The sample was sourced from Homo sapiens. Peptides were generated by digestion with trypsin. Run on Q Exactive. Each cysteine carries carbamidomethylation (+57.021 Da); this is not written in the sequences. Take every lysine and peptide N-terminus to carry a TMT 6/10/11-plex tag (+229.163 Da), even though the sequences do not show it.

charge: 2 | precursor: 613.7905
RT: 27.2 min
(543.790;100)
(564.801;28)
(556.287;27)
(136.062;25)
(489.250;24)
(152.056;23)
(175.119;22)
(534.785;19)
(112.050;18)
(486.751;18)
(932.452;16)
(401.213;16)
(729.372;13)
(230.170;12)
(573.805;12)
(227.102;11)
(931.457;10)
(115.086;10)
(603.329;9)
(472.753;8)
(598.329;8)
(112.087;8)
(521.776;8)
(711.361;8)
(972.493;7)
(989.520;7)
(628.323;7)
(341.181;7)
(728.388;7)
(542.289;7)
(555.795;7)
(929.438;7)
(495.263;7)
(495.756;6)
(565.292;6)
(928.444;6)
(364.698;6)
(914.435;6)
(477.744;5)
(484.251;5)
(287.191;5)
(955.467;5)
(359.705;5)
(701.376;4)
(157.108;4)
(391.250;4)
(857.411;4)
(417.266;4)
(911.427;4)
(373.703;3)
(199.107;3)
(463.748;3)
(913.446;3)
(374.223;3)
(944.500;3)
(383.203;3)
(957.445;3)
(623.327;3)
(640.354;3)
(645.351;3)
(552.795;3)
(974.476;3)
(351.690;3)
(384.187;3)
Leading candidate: GSDRT[+79.9663]PER
Certainty: very high, 99%
Formula: C43[13C]4H81N15[15N]O20P; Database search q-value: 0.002; Protein: Putative RNA-binding protein 15B (RBM15B, Q8NDT2); Protein positions: 627-634; Species: Homo sapiens; Precursor neutral mass: 1225.566 Da
Interpreted peaks:
immonium R-NH3	112.09
y1-H2O	157.11
y1	175.12
whole tag	230.17
b1	287.19
b5-H3PO4 2+	364.70
b2	374.22
y3-H2O	383.20
y3-NH3	384.19
y3	401.21
b7-H3PO4 2+	477.74
y4-H3PO4	484.25
b3	489.25
precursor-H3PO4 2+	564.80
b4-NH3	628.32
y5-H3PO4	640.35
b4	645.35
b5-H3PO4	728.39